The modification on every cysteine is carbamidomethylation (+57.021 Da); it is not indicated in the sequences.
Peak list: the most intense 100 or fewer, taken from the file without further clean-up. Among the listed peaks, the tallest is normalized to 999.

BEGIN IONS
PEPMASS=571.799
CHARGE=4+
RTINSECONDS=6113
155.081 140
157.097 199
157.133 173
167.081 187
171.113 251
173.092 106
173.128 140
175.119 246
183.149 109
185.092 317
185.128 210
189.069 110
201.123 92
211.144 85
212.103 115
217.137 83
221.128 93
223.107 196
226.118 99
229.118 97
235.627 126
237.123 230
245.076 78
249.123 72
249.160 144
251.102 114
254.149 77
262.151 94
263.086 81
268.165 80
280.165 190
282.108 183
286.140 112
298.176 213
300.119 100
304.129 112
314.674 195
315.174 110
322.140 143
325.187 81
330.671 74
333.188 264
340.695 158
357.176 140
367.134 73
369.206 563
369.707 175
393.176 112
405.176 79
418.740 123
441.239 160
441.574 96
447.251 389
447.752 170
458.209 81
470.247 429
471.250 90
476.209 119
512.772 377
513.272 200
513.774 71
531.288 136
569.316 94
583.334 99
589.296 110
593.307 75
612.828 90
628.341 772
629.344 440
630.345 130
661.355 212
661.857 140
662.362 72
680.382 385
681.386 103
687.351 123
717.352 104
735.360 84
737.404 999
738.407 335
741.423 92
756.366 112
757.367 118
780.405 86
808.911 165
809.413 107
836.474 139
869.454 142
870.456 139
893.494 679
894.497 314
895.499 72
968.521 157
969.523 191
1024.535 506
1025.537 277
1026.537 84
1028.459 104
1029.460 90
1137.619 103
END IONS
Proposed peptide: IASYATAGLDPSIMGVGPIHASR - 0.99
Mods: none
Calculated monoisotopic mass: 2283.1682 Da
Intensity explained: 72%
Bond coverage: 15 of 22
From protein: Acetyl-CoA acetyltransferase (phbA, Q5LXA8)
Position in protein: 274-296
Species: Ruegeria pomeroyi
Annotated peaks: 175.119 y1; 262.151 y2; 333.188 y3; 470.247 y4; 235.627 y4++; 583.334 y5; 680.382 y6; 340.695 y6++; 737.404 y7; 369.206 y7++; 836.474 y8; 418.740 y8++; 893.494 y9; 447.251 y9++; 1024.535 y10; 512.772 y10++; 1137.619 y11; 569.316 y11++; 612.828 y12++; 661.355 y13++; 441.239 y13+++; 185.128 b2; 735.360 b8; 254.149 b3-H2O; 589.296 b6-H2O; 717.352 b8-H2O; 157.133 a2; 155.081 internal GP; 157.097 internal GV; 167.081 internal PS-H2O; 171.113 internal GL; 173.092 internal AT; 173.128 internal SI-CO; 183.149 internal PI-CO; 185.092 internal PS; 189.069 internal MG; 201.123 internal SI; 211.144 internal PI; 223.107 internal SY-CO; 229.118 internal LD; 251.102 internal SY; 268.165 internal GPI; 280.165 internal PSI-H2O; 282.108 internal DPS-H2O; 286.140 internal GLD; 298.176 internal PSI; 300.119 internal DPS; 304.129 internal ASY-H2O; 322.140 internal ASY; 357.176 internal AGLD; 393.176 internal ASYA; 369.707 y7++ iso1; 441.574 y13+++ iso1; 447.752 y9++ iso1; 471.250 y4 iso1; 513.272 y10++ iso1; 513.774 y10++ iso2; 661.857 y13++ iso1; 662.362 y13++ iso2; 681.386 y6 iso1; 738.407 y7 iso1; 894.497 y9 iso1; 895.499 y9 iso2; 1025.537 y10 iso1; 1026.537 y10 iso2

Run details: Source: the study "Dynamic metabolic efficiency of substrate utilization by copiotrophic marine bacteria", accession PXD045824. The study's record names Alteromonas macleodii and Ruegeria pomeroyi DSS-3. Conditions of this sample: strain: DSS-3; material: cells; medium: acetate. The proteins had been digested by trypsin. Instrument used: Orbitrap Fusion.